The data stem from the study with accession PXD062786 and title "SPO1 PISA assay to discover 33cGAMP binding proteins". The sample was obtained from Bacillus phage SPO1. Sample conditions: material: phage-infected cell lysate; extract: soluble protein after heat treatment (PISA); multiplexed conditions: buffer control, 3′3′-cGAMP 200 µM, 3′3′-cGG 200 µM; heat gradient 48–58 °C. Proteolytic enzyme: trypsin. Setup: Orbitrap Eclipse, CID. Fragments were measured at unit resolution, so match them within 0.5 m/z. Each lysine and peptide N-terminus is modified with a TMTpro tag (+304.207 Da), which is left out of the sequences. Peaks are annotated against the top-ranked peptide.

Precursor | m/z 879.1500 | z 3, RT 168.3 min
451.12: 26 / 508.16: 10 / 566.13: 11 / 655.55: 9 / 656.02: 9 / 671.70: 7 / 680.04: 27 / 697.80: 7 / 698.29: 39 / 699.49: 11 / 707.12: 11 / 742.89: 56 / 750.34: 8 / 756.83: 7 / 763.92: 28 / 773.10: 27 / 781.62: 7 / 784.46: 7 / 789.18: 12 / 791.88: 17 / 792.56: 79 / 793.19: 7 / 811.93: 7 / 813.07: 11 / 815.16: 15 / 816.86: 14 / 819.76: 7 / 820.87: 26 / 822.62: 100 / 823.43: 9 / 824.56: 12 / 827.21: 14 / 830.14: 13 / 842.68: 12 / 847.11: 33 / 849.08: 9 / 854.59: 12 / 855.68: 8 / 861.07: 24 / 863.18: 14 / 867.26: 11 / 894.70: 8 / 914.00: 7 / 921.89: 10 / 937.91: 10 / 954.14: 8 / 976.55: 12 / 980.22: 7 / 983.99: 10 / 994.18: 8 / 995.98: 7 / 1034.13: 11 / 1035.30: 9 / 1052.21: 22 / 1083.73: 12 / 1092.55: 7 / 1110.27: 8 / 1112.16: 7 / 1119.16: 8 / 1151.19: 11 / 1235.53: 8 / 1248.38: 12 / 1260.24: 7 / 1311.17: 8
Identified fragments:
- y1 +K, 451.12
- y2 +D, 566.13
- y3 +N, 680.04
- y4 +L, 793.19
- y7 +GDS, 1052.21
- y8 +V, 1151.19
- y11(2+) +TAA, 697.80
- y13(2+) +EE, 827.21
- b4, 773.10
- b9(2+), 671.70
- b10(2+) +A, 707.12
- b11(2+) +A, 742.89
- b12(2+) +V, 792.56
- b13(2+) +G, 820.87
- b15(2+) +DS, 921.89
- y5-NH3, 863.18
Match: QLNIPLEETAAVGDSLNDK - 0.99
Modifications: only the fixed ones | Monoisotopic mass: 2634.4362 Da | Error: -3.0 ppm | Explained intensity: 36% | Cleavages seen: 12 of 18 | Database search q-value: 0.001 | Measured neutral mass: 2634.428 Da | Residues the ladder does not order: Q1-I4, P5-L6, D14-S15